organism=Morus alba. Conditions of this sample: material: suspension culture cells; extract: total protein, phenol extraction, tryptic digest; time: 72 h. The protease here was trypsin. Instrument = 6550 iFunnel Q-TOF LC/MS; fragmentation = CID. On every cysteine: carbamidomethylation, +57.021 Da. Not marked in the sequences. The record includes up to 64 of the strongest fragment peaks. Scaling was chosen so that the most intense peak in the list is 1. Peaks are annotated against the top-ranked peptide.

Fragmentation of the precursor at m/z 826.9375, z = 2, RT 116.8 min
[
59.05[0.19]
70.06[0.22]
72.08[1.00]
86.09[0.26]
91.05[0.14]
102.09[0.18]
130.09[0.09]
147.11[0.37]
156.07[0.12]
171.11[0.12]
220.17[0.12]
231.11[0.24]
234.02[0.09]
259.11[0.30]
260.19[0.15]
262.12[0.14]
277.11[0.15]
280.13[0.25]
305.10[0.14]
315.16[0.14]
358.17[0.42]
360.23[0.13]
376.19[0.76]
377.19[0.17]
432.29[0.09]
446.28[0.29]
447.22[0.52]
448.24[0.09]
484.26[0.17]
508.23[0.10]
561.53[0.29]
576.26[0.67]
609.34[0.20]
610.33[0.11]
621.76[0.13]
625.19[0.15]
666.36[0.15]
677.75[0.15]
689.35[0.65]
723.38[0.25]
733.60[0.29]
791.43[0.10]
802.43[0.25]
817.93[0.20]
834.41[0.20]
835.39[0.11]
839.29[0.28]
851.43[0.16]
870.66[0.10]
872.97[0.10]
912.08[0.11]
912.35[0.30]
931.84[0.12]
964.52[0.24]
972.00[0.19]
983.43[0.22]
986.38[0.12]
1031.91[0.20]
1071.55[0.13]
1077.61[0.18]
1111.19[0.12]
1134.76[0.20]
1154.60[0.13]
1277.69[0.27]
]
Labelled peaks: 147.11 (y1); 260.19 (y2); 446.28 (y3); 609.34 (y4); 666.36 (y5); 723.38 (y6); 851.43 (y7); 964.52 (y8); 1077.61 (y9); 1277.69 (y11); 277.11 (b2); 376.19 (b3); 447.22 (b4); 576.26 (b5); 689.35 (b6); 802.43 (b7); 130.09 (y1-NH3); 834.41 (y7-NH3); 259.11 (b2-H2O); 358.17 (b3-H2O); 817.93 (parent-H2O 2+); 171.11 (VA internal); 72.08 (imm V); 86.09 (imm L/I)
Peptide call: [+27.9949]-FTVAELIQGGYWLK [strong, 90%]
Calculated mass: 1651.8610 Da; Error: -0.3 ppm; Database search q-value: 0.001; Observed mass: 1651.860 Da